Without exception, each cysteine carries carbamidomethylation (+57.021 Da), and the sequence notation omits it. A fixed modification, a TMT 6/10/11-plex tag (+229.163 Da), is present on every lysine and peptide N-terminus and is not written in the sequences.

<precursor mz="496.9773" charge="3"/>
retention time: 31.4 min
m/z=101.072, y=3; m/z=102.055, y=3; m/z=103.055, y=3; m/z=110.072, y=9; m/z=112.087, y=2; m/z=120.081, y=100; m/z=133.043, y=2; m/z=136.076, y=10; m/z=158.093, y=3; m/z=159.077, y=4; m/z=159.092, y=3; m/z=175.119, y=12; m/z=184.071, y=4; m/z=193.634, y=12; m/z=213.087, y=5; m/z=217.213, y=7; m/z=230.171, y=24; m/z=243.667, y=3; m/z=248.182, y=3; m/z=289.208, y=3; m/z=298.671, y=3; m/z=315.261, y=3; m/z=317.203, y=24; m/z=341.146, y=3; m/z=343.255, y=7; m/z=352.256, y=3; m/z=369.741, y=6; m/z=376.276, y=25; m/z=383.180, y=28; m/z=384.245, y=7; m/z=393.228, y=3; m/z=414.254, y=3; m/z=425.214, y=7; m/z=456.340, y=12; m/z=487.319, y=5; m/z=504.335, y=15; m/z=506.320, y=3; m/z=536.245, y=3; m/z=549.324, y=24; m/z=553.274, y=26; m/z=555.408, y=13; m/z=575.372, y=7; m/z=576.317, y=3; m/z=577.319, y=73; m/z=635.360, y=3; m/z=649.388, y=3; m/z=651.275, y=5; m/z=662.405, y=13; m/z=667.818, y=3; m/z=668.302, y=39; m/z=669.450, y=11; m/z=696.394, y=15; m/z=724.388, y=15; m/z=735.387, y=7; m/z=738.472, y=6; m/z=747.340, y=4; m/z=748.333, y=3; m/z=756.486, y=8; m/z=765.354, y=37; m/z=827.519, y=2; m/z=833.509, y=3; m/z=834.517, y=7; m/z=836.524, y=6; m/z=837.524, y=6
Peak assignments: 376.28 -> y1, 230.17 -> intact tag, 504.34 -> y2, 662.41 -> y4, 555.41 -> b3, 456.34 -> b2, 669.45 -> b4, 756.49 -> b5, 343.26 -> b1, 575.37 -> y3, 738.47 -> b5-H2O, 101.07 -> Imm-Q, 315.26 -> a1, 827.52 -> b6
Likeliest peptide: ILVNSASAQK (firm)
Mods: only the fixed ones; Chemical formula: C60[13C]8H119N15[15N]2O19; Calculated monoisotopic mass: 1487.9077 Da; Mass error: +1.6 ppm; Share of listed intensity explained: 21%; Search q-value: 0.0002; Order not shown by the fragments: none

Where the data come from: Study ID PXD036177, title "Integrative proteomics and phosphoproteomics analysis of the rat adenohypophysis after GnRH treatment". The sample is from Rattus norvegicus. Recorded for this sample: material: adenohypophysis; multiplexed conditions: negative control and GnRH (gonadorelin) treated. Digestion: trypsin. These are HCD spectra acquired on Q Exactive HF.